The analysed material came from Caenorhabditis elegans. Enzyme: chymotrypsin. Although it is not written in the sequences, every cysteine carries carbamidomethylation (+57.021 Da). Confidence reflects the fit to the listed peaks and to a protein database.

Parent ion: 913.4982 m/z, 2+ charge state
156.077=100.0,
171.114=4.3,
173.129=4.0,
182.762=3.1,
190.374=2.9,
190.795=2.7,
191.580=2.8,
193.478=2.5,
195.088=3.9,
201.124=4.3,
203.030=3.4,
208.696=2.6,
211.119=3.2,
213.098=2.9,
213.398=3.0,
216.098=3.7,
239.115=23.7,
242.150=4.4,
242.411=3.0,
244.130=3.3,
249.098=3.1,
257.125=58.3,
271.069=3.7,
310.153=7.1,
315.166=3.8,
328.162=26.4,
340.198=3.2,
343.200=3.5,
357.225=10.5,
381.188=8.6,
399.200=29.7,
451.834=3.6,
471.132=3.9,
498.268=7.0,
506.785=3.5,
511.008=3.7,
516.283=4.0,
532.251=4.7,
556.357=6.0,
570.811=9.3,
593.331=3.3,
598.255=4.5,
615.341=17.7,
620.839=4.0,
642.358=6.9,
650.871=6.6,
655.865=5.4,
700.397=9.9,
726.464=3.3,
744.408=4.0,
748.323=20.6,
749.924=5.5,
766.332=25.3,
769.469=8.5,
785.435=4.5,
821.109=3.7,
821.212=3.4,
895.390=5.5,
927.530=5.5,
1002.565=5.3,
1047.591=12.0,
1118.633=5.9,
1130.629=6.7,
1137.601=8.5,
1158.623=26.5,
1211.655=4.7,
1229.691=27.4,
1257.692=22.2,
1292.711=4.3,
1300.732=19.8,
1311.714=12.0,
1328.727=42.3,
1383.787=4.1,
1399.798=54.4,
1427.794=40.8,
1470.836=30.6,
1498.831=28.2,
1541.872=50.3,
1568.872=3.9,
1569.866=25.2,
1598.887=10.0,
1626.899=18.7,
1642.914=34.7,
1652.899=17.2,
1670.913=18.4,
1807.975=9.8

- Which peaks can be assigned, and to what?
  156.077 is y_1 +H; 257.125 is y_2 +T; 328.162 is y_3 +A; 399.200 is y_4 +A; 498.268 is y_5 +V; 201.124 is b_2 +TV; 357.225 is b_3 +R; 556.357 is b_5 +AK; 769.469 is b_7 +VN; 1158.623 is b_11; 1257.692 is b_12 +V; 1328.727 is b_13 +A; 1427.794 is b_14 +V; 1498.831 is b_15 +A; 749.924 is b_15²⁺; 1569.866 is b_16 +A; 785.435 is b_16²⁺; 1670.913 is b_17 +T; 239.115 is y_2-H2O; 310.153 is y_3-H2O; 381.188 is y_4-H2O; 340.198 is b_3-NH3; 506.785 is b_10-H2O²⁺; 570.811 is b_11-H2O²⁺; 620.839 is b_12-NH3²⁺; 1311.714 is b_13-NH3; 655.865 is b_13-H2O²⁺; 1652.899 is b_17-H2O; 173.129 is a_2; 1130.629 is a_11; 1229.691 is a_12; 1300.732 is a_13; 1399.798 is a_14; 1470.836 is a_15; 1541.872 is a_16; 171.114 is int. VA; 216.098 is int. SQ; 242.150 is int. AVA; 244.130 is int. AAT; 315.166 is int. SQV; 343.200 is int. VAAT

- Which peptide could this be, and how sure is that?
  TVRAKVNSSSQVAVAATH - very high

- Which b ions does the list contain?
  b2, b3, b5, b7, b11, b12, b13, b14, b15, b16 and b17.

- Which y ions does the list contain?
  y1, y2, y3, y4 and y5.

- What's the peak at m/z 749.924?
  mz=749.924; ion=b_15²⁺; description=the first 15 residues (TVRAKVNSSSQVAVA), charge 2+